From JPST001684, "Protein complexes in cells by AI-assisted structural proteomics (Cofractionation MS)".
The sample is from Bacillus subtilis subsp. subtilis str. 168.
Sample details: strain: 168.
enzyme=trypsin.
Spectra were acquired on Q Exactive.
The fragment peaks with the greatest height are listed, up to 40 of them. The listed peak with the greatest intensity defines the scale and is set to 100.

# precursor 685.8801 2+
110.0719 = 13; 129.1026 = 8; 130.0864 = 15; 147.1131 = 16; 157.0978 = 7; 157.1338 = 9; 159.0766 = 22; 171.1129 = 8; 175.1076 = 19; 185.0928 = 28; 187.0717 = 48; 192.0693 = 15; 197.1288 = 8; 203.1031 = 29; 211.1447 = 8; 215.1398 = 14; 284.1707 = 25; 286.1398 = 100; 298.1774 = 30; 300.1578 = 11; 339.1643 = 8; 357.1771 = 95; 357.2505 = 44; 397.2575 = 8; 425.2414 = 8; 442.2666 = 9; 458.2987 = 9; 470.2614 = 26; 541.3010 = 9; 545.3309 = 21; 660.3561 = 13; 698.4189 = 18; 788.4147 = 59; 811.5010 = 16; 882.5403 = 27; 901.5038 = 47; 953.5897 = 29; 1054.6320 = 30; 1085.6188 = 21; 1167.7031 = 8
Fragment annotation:
129.1026,y1-H2O
130.0864,y1-NH3
147.1131,y1
159.0766,a2
171.1129,AV internal
187.0717,b2
211.1447,PL internal
286.1398,b3
339.1643,b4-H2O
357.1771,b4
357.2505,y3
442.2666,a5
458.2987,y4
470.2614,b5
545.3309,y5
660.3561,y6
788.4147,y8
901.5038,y9
1085.6188,y11
Hits:
- DAVAIIGAN(+0.98)STPLK, near certain
Formula: C60H103N15O21
Calculated mass: 1369.7453 Da
Explained intensity: 62%
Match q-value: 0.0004
Protein's organism: Bacillus subtilis
Observed mass: 1369.746 Da